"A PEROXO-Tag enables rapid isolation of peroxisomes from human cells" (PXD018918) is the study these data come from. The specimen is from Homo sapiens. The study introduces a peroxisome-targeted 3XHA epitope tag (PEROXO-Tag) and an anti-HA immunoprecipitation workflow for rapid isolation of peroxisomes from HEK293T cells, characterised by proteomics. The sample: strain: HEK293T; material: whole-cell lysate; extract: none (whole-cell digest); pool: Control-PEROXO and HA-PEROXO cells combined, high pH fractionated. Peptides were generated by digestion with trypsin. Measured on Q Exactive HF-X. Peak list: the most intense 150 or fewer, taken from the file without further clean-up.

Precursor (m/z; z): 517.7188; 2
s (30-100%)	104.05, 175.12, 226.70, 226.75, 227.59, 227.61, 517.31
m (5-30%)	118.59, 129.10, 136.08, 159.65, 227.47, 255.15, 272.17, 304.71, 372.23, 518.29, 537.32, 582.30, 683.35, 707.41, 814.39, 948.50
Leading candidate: AC[+45.9877]MTYFPR
Probability correct: 0.99
PTMs: methylthio (MMTS) blocking on C2; Molecular formula: C45H67N11O11S3; Backbone bonds with an ion: 5 of 7; Species: Homo sapiens
Peak labels:
104.05 → M immonium
136.08 → Y immonium
175.12 → y1
255.15 → y2-NH3
272.17 → y2
582.30 → y4
683.35 → y5
814.39 → y6